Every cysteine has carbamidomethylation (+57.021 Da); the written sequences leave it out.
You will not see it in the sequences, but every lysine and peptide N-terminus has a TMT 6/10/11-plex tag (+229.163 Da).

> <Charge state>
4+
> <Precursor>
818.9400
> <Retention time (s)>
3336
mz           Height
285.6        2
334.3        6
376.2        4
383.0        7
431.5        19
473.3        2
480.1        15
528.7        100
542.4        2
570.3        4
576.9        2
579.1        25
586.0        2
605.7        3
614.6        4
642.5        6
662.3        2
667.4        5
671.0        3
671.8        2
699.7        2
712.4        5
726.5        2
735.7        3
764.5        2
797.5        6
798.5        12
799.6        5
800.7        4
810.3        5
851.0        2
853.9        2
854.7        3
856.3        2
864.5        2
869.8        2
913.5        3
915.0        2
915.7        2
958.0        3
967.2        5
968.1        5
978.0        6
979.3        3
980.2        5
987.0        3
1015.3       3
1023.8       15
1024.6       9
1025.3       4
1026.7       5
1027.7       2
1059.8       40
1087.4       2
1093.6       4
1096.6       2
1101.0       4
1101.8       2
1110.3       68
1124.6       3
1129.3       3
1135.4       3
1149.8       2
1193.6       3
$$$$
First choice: SVLLGVDLGSMDEEEEIATPPPPPPPK
Assignment confidence: very high, 99%
Modifications: only the fixed ones; Elemental formula: C141[13C]8H240N30[15N]2O47S; Precursor error: +0.2 ppm; Matched intensity: 46%; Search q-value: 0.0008; Protein: Stress-induced-phosphoprotein 1 (STIP1, P31948); Protein positions: 180-206; Termini: one end was not made by the enzyme
Fragment annotation: [(376.2, "y1"), (431.5, "y6++"), (473.3, "y2"), (480.1, "y7++"), (528.7, "y8++"), (570.3, "y3"), (579.1, "y9++"), (667.4, "y4"), (764.5, "y5"), (798.5, "b6"), (799.6, "b6 13C"), (864.5, "y14++"), (913.5, "b7"), (1023.8, "b17++"), (1026.7, "b8"), (1027.7, "b8 13C")]

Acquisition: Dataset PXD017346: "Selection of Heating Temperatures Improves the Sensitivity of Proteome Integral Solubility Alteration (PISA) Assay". Biological source: Homo sapiens. Sample details: material: cell line lysate. Proteins were cut into peptides with trypsin. Instrument: Orbitrap Fusion, CID. Fragment tolerance: 0.5 m/z.